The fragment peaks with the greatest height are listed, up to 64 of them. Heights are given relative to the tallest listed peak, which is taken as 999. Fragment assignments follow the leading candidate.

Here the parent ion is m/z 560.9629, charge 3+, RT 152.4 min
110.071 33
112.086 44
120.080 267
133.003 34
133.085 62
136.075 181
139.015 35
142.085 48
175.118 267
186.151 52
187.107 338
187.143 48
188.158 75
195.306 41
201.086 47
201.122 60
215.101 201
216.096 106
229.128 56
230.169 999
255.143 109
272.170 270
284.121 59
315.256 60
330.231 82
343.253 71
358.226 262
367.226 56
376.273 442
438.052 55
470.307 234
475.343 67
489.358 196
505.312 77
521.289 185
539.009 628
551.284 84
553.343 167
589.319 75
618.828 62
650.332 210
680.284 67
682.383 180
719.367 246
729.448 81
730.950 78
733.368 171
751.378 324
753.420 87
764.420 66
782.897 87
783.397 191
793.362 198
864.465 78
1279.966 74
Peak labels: y1 +R = 175.12, y2 +P = 272.17, y4 +VV = 470.31, b1 +(+229.16)-Q = 358.23, b2 +Y = 521.29, b3 +E = 650.33, b4 +T = 751.38, b5 +L = 864.47, y2-NH3 = 255.14, y5-CH4SO = 553.34, y6-CH4SO = 682.38, y7-CH4SO = 753.42, b4-H2O = 733.37, a1 = 330.23, imm(R-NH3) = 112.09, imm(Y) = 136.08, intact tag = 230.17
Best hit: (+229.16)-QYETLAEM(+15.99)VVPR
Reliability: almost certain, 99%
Chemical formula: C71[13C]4H122N17[15N]O23S; Explained intensity: 46%; Neutral mass: 1679.867 Da

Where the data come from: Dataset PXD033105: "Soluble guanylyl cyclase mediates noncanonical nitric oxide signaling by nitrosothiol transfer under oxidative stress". Organisms in this study: Mus musculus and Rattus norvegicus. The protein sample was treated with trypsin for digestion. MS/MS acquired on Q Exactive HF.